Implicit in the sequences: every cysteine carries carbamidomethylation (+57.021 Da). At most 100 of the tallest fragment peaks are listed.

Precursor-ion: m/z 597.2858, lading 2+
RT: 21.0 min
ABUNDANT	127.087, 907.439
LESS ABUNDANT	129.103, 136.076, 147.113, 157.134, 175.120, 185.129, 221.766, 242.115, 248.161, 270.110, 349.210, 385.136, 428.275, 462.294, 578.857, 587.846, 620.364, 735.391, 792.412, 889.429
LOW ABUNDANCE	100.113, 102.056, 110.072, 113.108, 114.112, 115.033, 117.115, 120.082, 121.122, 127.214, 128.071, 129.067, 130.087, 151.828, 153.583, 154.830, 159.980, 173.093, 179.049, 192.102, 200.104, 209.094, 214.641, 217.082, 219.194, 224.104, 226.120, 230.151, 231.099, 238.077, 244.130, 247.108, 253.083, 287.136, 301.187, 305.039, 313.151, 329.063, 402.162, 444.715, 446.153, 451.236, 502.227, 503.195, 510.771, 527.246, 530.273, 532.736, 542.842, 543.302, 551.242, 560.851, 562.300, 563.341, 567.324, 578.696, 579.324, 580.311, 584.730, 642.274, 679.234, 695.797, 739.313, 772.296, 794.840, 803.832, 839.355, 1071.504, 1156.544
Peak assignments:
| m/z | ion |
|---|---|
| 147.113 | y1 |
| 248.161 | y2 |
| 349.210 | y3 |
| 462.294 | y4 |
| 563.341 | y5 |
| 620.364 | y6 |
| 735.391 | y7 |
| 792.412 | y8 |
| 907.439 | y9 |
| 287.136 | b2 |
| 402.162 | b3 |
| 129.103 | y1-H2O |
| 130.087 | y1-NH3 |
| 230.151 | y2-H2O |
| 889.429 | y9-H2O |
| 270.110 | b2-NH3 |
| 385.136 | b3-NH3 |
| 244.130 | KD internal |
Shortlist:
#1 [+43.0058]-DKDGDGTITTK (secure)
Modifications: carbamylation on the N-terminus
Calculated mass: 1192.5572 Da
Error: -0.1 ppm
Observed mass: 1192.557 Da
Order taken from the database: D1-K2

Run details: Taxonomy: Homo sapiens. Recorded for this sample: material: kidney tissue; method: LC-MS/MS, Q Exactive HF. Fragmentation was carried out by HCD.